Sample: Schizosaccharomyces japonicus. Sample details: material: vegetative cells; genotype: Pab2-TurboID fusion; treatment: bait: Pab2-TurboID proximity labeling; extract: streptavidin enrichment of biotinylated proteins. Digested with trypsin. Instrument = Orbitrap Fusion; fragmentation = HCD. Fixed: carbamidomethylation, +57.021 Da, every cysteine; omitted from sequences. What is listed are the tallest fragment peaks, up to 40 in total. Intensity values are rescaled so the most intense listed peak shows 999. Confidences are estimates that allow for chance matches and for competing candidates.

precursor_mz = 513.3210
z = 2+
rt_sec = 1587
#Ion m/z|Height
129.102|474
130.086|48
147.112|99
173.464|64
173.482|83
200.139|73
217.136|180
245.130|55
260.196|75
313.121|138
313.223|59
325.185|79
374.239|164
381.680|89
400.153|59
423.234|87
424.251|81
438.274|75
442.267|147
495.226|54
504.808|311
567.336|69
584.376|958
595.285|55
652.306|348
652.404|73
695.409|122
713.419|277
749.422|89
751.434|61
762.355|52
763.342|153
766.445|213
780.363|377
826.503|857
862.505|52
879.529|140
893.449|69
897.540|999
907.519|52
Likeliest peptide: KALEPINLK - very strong
Mods: none
Elemental formula: C47H84N12O13
Calculated monoisotopic mass: 1024.6281 Da
Mass error: -0.6 ppm
Matched intensity: 73%
Bond coverage: 7 of 8
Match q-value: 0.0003
Residues the ladder does not order: P5-I6
Explained peaks: 129.102 (y1-18), 130.086 (y1-17), 147.112 (y1), 200.139 (b2), 260.196 (y2), 313.223 (b3), 325.185 (internal PIN), 374.239 (y3), 424.251 (b4-18), 438.274 (internal PINL), 442.267 (b4), 504.808 (prec-17^2), 584.376 (y5), 652.404 (b6), 695.409 (y6-18), 713.419 (y6), 749.422 (b7-17), 766.445 (b7), 826.503 (y7), 862.505 (b8-17), 879.529 (b8), 897.540 (y8)